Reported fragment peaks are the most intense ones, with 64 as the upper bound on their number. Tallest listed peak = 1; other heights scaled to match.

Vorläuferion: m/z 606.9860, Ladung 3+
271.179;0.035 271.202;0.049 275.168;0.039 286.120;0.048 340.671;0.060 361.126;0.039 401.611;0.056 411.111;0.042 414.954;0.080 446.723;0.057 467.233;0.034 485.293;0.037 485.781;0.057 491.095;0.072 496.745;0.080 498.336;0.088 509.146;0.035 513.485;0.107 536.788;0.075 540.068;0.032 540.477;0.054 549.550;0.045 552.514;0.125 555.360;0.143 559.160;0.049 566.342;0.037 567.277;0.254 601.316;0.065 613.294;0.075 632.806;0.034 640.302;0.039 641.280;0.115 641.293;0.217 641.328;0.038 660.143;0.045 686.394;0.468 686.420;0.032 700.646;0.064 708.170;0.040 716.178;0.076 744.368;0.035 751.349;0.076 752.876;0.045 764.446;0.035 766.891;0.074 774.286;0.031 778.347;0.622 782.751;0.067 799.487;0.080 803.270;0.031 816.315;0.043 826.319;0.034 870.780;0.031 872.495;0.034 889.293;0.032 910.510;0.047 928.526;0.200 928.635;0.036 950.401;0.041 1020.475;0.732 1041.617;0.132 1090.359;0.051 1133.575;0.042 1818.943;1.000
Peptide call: RPEEEHLEIMGPIIR
Assignment confidence: 0.99
Modified residues: none; Theoretical neutral mass: 1817.9458 Da; Matched intensity: 64%; Bonds covered: 7 of 14; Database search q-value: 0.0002
Peak assignments:
271.18  y2-NH3
286.12  MGP internal
498.34  y4
555.36  y5
567.28  b9(2+)
601.32  precursor-NH3(3+)
613.29  a5
632.81  b10(2+)
641.29  b5
686.39  y6
778.35  b6
799.49  y7
910.51  y8-H2O
928.53  y8
1020.48  b8
1041.62  y9
1133.58  b9
1818.94  precursor

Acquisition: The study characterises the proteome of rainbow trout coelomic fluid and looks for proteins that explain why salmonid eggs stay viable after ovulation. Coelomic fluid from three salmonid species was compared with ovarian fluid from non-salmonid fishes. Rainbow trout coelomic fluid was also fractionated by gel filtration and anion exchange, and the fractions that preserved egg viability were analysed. Protease: trypsin. Spectrometer: timsTOF Pro.